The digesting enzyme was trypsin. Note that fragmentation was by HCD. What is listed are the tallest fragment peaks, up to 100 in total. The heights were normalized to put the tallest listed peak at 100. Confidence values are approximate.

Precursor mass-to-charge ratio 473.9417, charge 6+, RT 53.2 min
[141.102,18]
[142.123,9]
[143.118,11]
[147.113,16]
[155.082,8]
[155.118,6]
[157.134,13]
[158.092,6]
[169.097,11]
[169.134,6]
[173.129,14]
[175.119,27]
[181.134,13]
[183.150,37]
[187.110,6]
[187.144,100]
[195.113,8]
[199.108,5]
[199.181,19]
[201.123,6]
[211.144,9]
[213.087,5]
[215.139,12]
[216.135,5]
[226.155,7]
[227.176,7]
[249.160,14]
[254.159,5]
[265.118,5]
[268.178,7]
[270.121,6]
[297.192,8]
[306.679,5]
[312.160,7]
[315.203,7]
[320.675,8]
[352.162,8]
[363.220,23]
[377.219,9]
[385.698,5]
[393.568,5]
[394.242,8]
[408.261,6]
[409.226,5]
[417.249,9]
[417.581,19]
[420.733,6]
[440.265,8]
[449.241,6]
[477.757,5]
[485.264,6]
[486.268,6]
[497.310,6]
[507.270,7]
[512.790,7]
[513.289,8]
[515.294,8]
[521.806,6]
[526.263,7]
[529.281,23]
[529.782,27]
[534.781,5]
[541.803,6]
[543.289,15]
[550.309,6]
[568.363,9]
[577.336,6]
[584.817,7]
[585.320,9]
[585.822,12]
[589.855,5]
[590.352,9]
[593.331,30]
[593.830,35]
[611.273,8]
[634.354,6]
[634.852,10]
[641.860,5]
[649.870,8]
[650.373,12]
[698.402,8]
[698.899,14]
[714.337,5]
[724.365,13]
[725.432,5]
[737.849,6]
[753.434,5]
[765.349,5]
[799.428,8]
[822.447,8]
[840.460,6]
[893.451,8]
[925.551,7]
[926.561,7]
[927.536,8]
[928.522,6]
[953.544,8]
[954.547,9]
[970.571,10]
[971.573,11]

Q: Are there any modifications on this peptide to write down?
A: No modifications to list.

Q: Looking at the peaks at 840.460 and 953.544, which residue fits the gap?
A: The spacing comes out at 113.084. That corresponds to leucine or isoleucine (L/I), residue mass 113.084.

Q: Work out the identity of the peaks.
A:
m/z 147.113: y1+ +K
m/z 315.203: y3+ +PA
m/z 568.363: y5+ +PR
m/z 593.331: y11++
m/z 649.870: y12++ +I
m/z 698.402: y13++ +P
m/z 543.289: b4+
m/z 320.675: b5++ +P
m/z 753.434: b6+ +L
m/z 377.219: b6++
m/z 840.460: b7+ +S
m/z 420.733: b7++
m/z 953.544: b8+ +L
m/z 589.855: b10++ +KP
m/z 393.568: b10+++
m/z 417.249: b11+++ +A
m/z 201.123: y2-NH3+
m/z 297.192: y3-H2O+
m/z 512.790: y9-NH3++
m/z 584.817: y11-NH3++
m/z 268.178: b2-NH3+
m/z 526.263: b4-NH3+
m/z 312.160: b5-NH3++
m/z 822.447: b7-H2O+
m/z 515.294: a4+
m/z 725.432: a6+
m/z 925.551: a8+
m/z 513.289: y9-NH3++ 13C
m/z 585.320: y11-NH3++ 13C
m/z 585.822: y11-NH3++ 13C2
m/z 593.830: y11++ 13C
m/z 926.561: a8+ 13C
m/z 954.547: b8+ 13C

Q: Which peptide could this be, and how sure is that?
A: KREEPLSLKPAPPPISGPGYRPRPAK - confident, 99%

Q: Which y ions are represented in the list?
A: y1, y3, y5, y11, y12 and y13.

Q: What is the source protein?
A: Fibrinogen beta chain (FGB, F6PH38), residues 56 to 81.

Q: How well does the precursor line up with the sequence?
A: Calc. m/z 473.9411, error +1.3 ppm.